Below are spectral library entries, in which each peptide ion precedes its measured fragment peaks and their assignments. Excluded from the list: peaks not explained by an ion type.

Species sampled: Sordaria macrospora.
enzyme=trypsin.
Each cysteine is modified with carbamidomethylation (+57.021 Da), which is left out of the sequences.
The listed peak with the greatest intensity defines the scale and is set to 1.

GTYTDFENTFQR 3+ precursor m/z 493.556
120.081; 0.572 imm F
131.082; 0.273 a2
136.075; 1.000 imm Y
141.065; 0.043 b2-H2O
159.076; 0.170 b2
175.118; 0.228 y1
189.086; 0.045 internal TD-CO
216.098; 0.034 internal NT
217.081; 0.132 internal TD
221.128; 0.036 internal TF-CO
225.627; 0.020 y3²⁺
235.107; 0.210 internal DF-CO
237.123; 0.252 internal TY-CO
247.108; 0.068 internal TY-H2O
249.123; 0.078 internal TF
263.102; 0.068 internal DF
265.118; 0.110 internal TY
276.133; 0.046 internal FQ
277.118; 0.069 internal FE
286.150; 0.111 y2-NH3
303.177; 0.327 y2
304.127; 0.103 b3-H2O
362.134; 0.098 internal YTD-H2O
364.150; 0.039 internal TDF
380.146; 0.073 internal YTD
405.174; 0.028 b4-H2O
433.217; 0.026 y3-NH3
450.245; 0.520 y3
520.202; 0.091 b5-H2O
533.278; 0.029 y4-H2O
551.293; 0.317 y4
647.326; 0.283 y5-H2O
648.307; 0.276 y5-NH3
665.336; 0.542 y5
667.273; 0.074 b6-H2O
685.277; 0.024 b6
776.370; 0.181 y6-H2O
777.354; 0.160 y6-NH3
794.378; 0.184 y6
796.315; 0.041 b7-H2O
923.432; 0.116 y7-H2O
941.443; 0.156 y7
1038.455; 0.081 y8-H2O
1039.446; 0.087 y8-NH3
1056.466; 0.122 y8
1157.523; 0.031 y9
ID confidence: 0.99

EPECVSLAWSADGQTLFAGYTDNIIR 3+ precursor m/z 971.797
209.092; 0.035 b2-H2O
215.139; 0.020 internal TL
227.101; 0.020 b2
274.104; 0.030 internal SAD
288.203; 0.058 y2
290.081; 0.023 internal EC
301.114; 0.031 internal DGQ
338.134; 0.056 b3-H2O
387.132; 0.050 internal PEC
486.201; 0.039 internal PECV
498.165; 0.084 b4-H2O
515.329; 0.214 y4
597.232; 0.098 b5-H2O
615.243; 0.055 b5
630.355; 0.083 y5
684.263; 0.074 b6-H2O
702.279; 0.023 b6
731.406; 0.216 y6
797.345; 0.054 b7-H2O
815.363; 0.053 b7
868.386; 0.155 b8-H2O
886.399; 0.210 b8
894.472; 0.248 y7
934.458; 0.041 y8-NH3
951.491; 1.000 y8
1022.525; 0.754 y9
1054.453; 0.062 b9-H2O
1072.479; 0.164 b9
1141.493; 0.041 b10-H2O
1159.503; 0.037 b10
1169.593; 0.828 y10
1282.673; 0.270 y11
1383.733; 0.165 y12
1613.672; 0.114 b15-H2O
ID confidence: 0.99